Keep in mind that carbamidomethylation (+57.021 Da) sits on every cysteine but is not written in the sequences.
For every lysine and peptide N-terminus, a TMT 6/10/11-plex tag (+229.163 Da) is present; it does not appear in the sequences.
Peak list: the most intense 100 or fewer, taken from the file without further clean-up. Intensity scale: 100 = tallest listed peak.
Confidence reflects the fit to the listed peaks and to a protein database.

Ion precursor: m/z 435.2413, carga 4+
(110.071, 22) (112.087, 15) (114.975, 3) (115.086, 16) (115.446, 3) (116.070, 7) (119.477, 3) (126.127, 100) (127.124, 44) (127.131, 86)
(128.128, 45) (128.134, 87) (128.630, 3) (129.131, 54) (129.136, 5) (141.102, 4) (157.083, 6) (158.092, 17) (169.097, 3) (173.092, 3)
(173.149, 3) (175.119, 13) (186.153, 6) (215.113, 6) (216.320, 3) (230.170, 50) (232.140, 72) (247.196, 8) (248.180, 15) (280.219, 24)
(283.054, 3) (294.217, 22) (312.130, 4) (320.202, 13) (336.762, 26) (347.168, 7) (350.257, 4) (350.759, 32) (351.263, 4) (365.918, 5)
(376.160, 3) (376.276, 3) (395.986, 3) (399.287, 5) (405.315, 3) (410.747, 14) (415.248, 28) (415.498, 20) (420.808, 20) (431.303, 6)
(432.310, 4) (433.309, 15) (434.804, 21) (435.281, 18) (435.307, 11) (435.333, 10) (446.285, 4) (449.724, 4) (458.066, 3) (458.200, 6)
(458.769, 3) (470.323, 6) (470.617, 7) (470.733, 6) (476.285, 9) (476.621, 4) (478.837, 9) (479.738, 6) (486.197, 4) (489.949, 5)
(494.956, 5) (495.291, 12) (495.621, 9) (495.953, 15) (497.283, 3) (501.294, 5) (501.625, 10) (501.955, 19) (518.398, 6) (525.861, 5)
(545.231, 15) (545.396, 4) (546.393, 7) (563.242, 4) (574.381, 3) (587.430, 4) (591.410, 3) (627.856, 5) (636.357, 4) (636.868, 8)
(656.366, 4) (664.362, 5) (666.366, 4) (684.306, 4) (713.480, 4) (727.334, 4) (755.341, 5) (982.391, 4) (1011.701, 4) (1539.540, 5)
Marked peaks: {"175.119": "y1 +R", "232.140": "y2 +G", "347.168": "y3 +D", "587.430": "b1 +K", "294.217": "b1^2+", "350.759": "b2^2+ +L", "399.287": "b3^2+ +P", "470.323": "b5^2+ +AA", "365.918": "b6^3+ +R", "158.092": "y1-NH3", "215.113": "y2-NH3", "458.200": "y4-H2O", "545.231": "y5-H3PO4", "470.733": "y9-H3PO4^2+", "410.747": "precursor-H3PO4^4+", "112.087": "Imm-R-NH3", "230.170": "tag ion", "126.127": "reporter", "127.124": "reporter", "127.131": "reporter", "128.128": "reporter", "128.134": "reporter", "129.131": "reporter", "129.136": "reporter", "351.263": "b2^2+ 13C"}
Likeliest peptide: KLPAARS[+79.9663]EDGR [0.99]
Modifications: phosphorylation on S7
Chemical formula: C65[13C]8H127N20[15N]2O24P
Calculated monoisotopic mass: 1736.9340 Da
Matched intensity: 56%
Cleavages seen: 8 of 10
Measured neutral mass: 1736.936 Da
Residues whose order the peaks leave open: S7-E8

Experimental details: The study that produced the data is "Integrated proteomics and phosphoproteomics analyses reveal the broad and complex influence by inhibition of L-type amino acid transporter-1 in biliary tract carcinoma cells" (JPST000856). The sample comes from Homo sapiens. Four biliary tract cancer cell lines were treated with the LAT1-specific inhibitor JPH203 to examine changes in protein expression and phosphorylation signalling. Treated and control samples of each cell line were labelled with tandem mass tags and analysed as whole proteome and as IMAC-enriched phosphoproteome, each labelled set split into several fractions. Sample details: strain: HuCCT1; material: biliary tract cancer cells; extract: IMAC phosphopeptide enrichment. The proteins underwent trypsin digestion. Measured on Q Exactive.